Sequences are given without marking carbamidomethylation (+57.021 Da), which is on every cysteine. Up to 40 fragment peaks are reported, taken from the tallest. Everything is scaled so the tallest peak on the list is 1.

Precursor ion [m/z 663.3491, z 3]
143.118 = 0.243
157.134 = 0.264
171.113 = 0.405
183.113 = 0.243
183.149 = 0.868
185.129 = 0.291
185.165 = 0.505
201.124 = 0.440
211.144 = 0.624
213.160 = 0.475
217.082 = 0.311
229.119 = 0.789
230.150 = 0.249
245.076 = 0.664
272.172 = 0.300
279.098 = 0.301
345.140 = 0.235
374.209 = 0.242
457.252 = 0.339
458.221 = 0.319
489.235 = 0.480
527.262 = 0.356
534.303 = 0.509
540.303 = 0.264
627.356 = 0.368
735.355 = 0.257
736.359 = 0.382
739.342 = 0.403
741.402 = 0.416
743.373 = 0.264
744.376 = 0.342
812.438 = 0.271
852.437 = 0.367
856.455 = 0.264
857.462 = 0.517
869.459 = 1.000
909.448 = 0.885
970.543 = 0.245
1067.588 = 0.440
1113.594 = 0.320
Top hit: HFELPDLGPIGANGLANPR
Confidence: near certain, 99%
Intensity explained: 28%
Cleavages seen: 9 of 18
Protein match: Homogentisate 1,2-dioxygenase (PSYICH_LOCUS9825, A0A9P0D0Z8)
Position in protein: 206-224
Protein's organism: Psylliodes chrysocephalus
Measured neutral mass: 1987.025 Da
Order not shown by the fragments: H1-L4, P5-D6, L7-G8, P9-I10, G14-L15, A16-N17, P18-R19
Peak labels:
y2	272.172
y4	457.252
b4	527.262
y11 2+	540.303
y6	627.356
b6	739.342
y7	741.402
y8	812.438
y9	869.459
b8	909.448

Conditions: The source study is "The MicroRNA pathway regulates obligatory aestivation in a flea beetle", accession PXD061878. The sample was prepared from Psylliodes chrysocephalus. Sample conditions: material: whole body, adult females (pool of 4). Digestion was done with trypsin. Instrument: Q Exactive, HCD.